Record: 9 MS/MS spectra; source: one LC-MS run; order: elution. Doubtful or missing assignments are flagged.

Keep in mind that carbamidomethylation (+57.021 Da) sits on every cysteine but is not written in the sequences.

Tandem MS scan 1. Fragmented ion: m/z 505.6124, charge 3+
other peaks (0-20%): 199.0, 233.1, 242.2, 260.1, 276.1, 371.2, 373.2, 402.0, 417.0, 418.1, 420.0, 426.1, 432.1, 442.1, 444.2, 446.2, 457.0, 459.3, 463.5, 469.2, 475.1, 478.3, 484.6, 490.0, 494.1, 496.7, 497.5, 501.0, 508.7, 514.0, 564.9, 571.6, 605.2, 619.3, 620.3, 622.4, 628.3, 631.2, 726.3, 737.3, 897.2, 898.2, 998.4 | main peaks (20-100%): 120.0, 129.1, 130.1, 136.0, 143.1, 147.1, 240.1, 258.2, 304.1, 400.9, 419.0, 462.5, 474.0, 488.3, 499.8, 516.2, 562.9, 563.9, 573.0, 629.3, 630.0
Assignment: EKLQEENRDLLK
Estimated confidence: 0.85
Also possible: none of these 0.15
Share of listed intensity explained: 37%
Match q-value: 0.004
Assignments: 129.1 y1-H2O, 147.1 y1, 240.1 b2-H2O, 242.2 y2-H2O, 258.2 b2, 260.1 y2, 371.2 b3, 373.2 y3, 444.2 y7++, 488.3 y4, 499.8 prec-H2O+++, 508.7 y8++, 573.0 y9++, 628.3 b5 or b10++, 629.3 y10++

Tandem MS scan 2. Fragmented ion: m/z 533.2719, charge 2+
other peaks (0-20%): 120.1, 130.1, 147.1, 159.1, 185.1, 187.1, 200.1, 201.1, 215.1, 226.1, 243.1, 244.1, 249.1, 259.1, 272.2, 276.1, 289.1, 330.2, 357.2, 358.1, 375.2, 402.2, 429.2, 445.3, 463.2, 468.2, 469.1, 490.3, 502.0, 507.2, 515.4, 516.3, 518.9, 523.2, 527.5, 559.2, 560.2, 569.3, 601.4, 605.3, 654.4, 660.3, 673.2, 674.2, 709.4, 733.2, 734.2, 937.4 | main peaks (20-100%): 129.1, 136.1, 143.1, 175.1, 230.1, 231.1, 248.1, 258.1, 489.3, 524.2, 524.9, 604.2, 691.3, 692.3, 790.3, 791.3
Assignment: QFVSDSINR
Estimated confidence: 0.99
Also possible: none close
Share of listed intensity explained: 50%
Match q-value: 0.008
Assignments: 120.1 imm(F), 175.1 y1, 248.1 a2, 258.1 b2-H2O, 276.1 b2, 289.1 y2, 357.2 b3-H2O, 358.1 b3-NH3, 375.2 b3, 402.2 y3, 489.3 y4, 490.3 y4 iso1, 524.2 prec-H2O++, 559.2 b5-H2O, 604.2 y5, 605.3 y5 iso1, 673.2 y6-H2O, 691.3 y6, 692.3 y6 iso1, 790.3 y7, 791.3 y7 iso1, 937.4 y8

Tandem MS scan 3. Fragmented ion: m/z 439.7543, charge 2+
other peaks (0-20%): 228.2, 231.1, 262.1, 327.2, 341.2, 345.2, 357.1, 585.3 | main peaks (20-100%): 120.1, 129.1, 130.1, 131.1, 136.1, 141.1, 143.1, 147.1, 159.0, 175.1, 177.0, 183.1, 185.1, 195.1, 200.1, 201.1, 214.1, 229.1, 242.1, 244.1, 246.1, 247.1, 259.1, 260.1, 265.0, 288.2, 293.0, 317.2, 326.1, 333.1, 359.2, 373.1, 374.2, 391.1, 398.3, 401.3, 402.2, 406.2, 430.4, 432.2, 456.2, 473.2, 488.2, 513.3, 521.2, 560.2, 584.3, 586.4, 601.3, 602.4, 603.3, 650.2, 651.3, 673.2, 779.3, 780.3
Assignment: EYLQVVK
Estimated confidence: 0.75
Also possible: none of these 0.25
Assignments: 129.1 y1-H2O, 136.1 imm(Y), 147.1 y1, 228.2 y2-H2O, 246.1 y2, 265.0 a2, 293.0 b2, 345.2 y3, 406.2 b3, 456.2 y4-NH3, 473.2 y4, 586.4 y5

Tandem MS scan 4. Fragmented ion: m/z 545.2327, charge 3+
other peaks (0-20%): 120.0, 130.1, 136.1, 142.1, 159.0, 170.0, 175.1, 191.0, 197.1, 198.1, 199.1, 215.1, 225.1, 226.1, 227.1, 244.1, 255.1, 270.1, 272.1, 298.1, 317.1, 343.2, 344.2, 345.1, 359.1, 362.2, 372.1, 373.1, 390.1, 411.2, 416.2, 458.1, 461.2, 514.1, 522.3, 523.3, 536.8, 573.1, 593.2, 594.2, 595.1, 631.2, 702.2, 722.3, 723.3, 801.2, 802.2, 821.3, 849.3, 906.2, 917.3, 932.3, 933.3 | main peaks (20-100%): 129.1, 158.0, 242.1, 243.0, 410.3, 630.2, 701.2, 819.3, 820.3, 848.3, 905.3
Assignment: not identified

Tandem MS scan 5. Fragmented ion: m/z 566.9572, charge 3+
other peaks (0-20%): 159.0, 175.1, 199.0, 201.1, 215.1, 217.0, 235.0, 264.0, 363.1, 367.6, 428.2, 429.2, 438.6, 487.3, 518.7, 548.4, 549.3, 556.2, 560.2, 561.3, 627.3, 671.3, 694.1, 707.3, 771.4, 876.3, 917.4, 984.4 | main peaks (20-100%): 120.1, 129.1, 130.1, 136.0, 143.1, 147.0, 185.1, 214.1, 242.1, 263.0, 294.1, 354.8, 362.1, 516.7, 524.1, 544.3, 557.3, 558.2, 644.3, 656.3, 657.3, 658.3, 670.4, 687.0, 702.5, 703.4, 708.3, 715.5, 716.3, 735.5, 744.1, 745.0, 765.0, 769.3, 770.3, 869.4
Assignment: no peptide assigned

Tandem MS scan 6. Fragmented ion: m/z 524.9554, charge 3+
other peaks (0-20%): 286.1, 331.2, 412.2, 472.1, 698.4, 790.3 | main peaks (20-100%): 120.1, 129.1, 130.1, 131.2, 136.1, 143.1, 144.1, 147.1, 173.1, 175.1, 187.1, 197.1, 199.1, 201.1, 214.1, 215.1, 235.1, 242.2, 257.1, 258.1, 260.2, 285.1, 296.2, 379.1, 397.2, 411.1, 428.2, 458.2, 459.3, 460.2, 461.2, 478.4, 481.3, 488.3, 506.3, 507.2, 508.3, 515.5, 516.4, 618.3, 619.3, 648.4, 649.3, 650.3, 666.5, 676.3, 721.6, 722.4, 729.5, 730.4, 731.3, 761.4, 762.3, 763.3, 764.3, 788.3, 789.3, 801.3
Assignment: LQAEVDKLSEALEK
Estimated confidence: 0.99
Also possible: none close
Share of listed intensity explained: 26%
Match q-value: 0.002
Assignments: 129.1 y1-H2O, 147.1 y1, 214.1 a2, 242.2 b2, 285.1 a3, 296.2 b3-NH3, 459.3 y8++, 460.2 y4, 649.3 b12++, 666.5 y12++, 676.3 y6, 730.4 y13++, 789.3 y7, 790.3 y7 iso1

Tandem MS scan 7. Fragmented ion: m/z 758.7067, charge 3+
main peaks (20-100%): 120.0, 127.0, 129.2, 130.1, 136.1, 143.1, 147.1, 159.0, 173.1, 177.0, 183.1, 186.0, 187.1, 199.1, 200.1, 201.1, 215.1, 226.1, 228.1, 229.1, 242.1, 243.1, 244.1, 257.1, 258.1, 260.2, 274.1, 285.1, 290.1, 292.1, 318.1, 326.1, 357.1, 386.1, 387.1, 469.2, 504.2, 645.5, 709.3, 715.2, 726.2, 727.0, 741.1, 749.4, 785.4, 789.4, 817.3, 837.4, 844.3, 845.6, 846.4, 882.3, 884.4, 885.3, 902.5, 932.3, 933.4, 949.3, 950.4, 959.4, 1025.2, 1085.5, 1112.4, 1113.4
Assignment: NLENIIENCNQDNSDLKLK
Estimated confidence: 0.99
Also possible: none close
Share of listed intensity explained: 24%
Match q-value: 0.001
Assignments: 129.2 y1-H2O, 147.1 y1, 200.1 a2, 228.1 b2, 242.1 y2-H2O, 260.2 y2, 357.1 b3, 789.4 y13++, 817.3 y7, 902.5 y15++, 932.3 y8, 959.4 y16++

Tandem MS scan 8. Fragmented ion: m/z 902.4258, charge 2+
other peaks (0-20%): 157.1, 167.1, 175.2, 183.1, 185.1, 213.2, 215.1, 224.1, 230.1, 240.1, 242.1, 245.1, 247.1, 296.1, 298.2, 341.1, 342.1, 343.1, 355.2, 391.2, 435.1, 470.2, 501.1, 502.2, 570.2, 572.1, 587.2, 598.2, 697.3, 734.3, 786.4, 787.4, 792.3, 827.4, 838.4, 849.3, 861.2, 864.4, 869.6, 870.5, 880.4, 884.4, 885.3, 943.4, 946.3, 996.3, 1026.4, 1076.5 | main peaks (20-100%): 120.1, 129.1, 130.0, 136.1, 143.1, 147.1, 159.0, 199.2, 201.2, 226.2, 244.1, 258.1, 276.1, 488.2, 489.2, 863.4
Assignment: VGSLSGNYYEFVPDEK
Estimated confidence: 0.99
Also possible: none close
Share of listed intensity explained: 43%
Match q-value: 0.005
Assignments: 120.1 imm(F), 129.1 a2, 136.1 imm(Y), 147.1 y1, 157.1 b2, 226.2 b3-H2O, 244.1 b3, 258.1 y2-H2O, 276.1 y2, 391.2 y3, 470.2 y4-H2O, 488.2 y4, 489.2 y4 iso1, 501.1 b6, 587.2 y5 or a7, 598.2 b7-NH3, 734.3 y6, 863.4 y7, 864.4 y7 iso1, 1026.4 y8

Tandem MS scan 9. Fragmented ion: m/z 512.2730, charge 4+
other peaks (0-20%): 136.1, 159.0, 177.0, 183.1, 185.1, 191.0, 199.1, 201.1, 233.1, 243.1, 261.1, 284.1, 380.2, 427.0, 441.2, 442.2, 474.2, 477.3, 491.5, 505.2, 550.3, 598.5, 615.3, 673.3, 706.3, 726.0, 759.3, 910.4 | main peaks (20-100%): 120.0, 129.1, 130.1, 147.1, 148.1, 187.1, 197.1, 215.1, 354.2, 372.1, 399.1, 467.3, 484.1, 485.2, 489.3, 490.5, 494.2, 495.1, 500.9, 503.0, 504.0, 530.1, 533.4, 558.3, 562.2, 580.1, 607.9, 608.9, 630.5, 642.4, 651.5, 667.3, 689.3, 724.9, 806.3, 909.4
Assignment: ENQIIFSDVVDHKFNLK
Estimated confidence: 0.99
Also possible: none close
Share of listed intensity explained: 32%
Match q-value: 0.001
Assignments: 120.0 imm(F), 129.1 y1-H2O, 147.1 y1, 243.1 y2-NH3 or b4++, 354.2 b3-H2O, 372.1 b3, 467.3 b4-H2O, 474.2 b8++, 485.2 b4, 500.9 y8++, 550.3 y9++, 607.9 y10++, 651.5 y11++, 724.9 y12++

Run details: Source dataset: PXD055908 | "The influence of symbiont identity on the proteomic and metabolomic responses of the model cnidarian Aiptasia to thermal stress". The sample was obtained from Exaiptasia diaphana. Recorded for this sample: material: host tissue fraction (symbionts removed). Cleavage enzyme: trypsin. Run on Orbitrap Fusion Lumos, fragmented with HCD. Fragment m/z values are accurate only to about 0.5.